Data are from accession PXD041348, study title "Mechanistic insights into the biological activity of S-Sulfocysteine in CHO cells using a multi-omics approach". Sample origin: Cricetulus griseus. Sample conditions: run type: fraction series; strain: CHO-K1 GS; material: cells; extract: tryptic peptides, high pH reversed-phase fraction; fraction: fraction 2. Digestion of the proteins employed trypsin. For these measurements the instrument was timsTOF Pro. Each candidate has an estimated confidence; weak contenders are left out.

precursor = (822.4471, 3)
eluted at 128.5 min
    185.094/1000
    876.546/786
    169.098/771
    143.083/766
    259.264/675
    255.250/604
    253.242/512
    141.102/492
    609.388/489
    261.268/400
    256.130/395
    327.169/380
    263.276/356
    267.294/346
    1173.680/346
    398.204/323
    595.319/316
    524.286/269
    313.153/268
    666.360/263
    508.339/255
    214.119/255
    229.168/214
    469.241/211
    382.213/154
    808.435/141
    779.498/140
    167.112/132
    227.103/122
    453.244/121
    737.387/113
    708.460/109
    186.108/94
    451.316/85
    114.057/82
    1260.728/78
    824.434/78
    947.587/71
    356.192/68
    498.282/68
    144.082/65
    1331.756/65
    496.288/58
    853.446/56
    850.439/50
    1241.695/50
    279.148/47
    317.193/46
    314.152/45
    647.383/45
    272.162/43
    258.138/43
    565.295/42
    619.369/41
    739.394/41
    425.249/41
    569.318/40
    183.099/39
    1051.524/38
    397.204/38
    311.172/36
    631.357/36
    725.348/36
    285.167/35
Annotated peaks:
451.316 y1
508.339 y2
609.388 y3
708.460 y4
779.498 y5
876.546 y6
947.587 y7
1173.680 y9
1260.728 y10
1331.756 y11
114.057 b1
185.094 b2
256.130 b3
327.169 b4
398.204 b5
469.241 b6
850.439 b11
214.119 int AAA
272.162 int AVT
311.172 int AAAP
453.244 int PAAAAA
Peptide call: (ac)-AAAAAAPAAAAAAAAASPEAPAVTGK(tmtpro)
Assignment confidence: very high
Modified residues: acetylation on the N-terminus and a TMTpro tag on K26 | Precursor error: -2.1 ppm | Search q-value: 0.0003 | Species: Cricetulus griseus | Precursor neutral mass: 2464.319 Da